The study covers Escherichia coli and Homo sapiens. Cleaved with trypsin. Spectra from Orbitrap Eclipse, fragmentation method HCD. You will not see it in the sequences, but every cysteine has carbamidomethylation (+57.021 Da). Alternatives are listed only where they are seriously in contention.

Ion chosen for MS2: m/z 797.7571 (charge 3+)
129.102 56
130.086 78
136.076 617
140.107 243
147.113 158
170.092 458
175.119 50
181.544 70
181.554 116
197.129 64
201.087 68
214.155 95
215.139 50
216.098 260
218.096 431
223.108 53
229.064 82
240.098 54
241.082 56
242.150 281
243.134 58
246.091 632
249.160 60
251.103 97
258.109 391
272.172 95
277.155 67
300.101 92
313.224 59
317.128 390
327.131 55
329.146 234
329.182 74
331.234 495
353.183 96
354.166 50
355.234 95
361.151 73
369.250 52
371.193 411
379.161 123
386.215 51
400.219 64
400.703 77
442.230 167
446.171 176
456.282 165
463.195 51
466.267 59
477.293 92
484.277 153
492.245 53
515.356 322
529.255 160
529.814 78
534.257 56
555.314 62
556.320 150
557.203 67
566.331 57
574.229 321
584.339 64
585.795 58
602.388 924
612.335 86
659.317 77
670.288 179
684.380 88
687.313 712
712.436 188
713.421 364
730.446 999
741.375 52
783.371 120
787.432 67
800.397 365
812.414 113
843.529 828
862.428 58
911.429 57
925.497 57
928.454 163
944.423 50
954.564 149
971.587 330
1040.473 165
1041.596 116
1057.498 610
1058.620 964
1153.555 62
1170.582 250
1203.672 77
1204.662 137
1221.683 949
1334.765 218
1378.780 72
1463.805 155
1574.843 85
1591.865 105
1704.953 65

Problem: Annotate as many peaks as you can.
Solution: 129.10 -> y1-H2O | 130.09 -> y1-NH3 | 136.08 -> imm Y | 147.11 -> y1 | 201.09 -> internal AE | 214.16 -> internal QI-CO | 215.14 -> internal EI-CO | 216.10 -> internal SQ | 218.10 -> a2 | 223.11 -> internal YS-CO | 229.06 -> b2-NH3 | 240.10 -> internal EQ-H2O | 242.15 -> internal QI | 243.13 -> internal EI | 246.09 -> b2 | 249.16 -> internal IY-CO | 251.10 -> internal YS | 258.11 -> internal EQ | 277.16 -> internal IY | 300.10 -> b3-NH3 | 313.22 -> y2-H2O | 317.13 -> b3 | 329.15 -> internal AEQ | 329.18 -> internal SQI | 331.23 -> y2 | 353.18 -> internal EQI-H2O | 355.23 -> internal QII | 361.15 -> internal YSQ-H2O | 369.25 -> internal K(prop)K(prop) | 371.19 -> internal EQI | 379.16 -> internal YSQ | 400.22 -> internal QSK(prop) | 442.23 -> internal AEQI | 446.17 -> b4 | 456.28 -> internal SK(prop)K(prop) | 477.29 -> y7-H2O++ | 484.28 -> internal EQII | 492.25 -> internal IYSQ | 515.36 -> y3 | 529.81 -> y8++ | 534.26 -> internal QEIY | 557.20 -> b5-NH3 | 574.23 -> b5 | 584.34 -> internal QSK(prop)K(prop) | 602.39 -> y4 | 659.32 -> a6 | 670.29 -> b6-NH3 | 687.31 -> b6 | 712.44 -> y5-H2O | 713.42 -> y5-NH3 | 730.45 -> y5 | 783.37 -> b7-NH3 | 787.43 -> y12-H2O++ | 800.40 -> b7 | 843.53 -> y6 | 911.43 -> b8-NH3 | 928.45 -> b8 | 954.56 -> y7-NH3 | 971.59 -> y7 | 1040.47 -> b9-NH3 | 1041.60 -> y8-NH3 | 1057.50 -> b9 | 1058.62 -> y8 | 1153.56 -> b10-NH3 | 1170.58 -> b10 | 1203.67 -> y9-H2O | 1204.66 -> y9-NH3 | 1221.68 -> y9 | 1334.77 -> y10 | 1463.81 -> y11 | 1574.84 -> y12-NH3 | 1591.87 -> y12 | 1704.95 -> y13

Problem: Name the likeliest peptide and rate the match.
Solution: {"NMAEQIIQEIYSQIQSK(prop)K(prop)K": "90%"}

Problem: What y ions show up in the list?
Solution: y1, y2, y3, y4, y5, y6, y7, y8, y9, y10, y11, y12 and y13.

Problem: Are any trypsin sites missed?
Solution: None.

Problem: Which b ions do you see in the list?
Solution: b2, b3, b4, b5, b6, b7, b8, b9 and b10.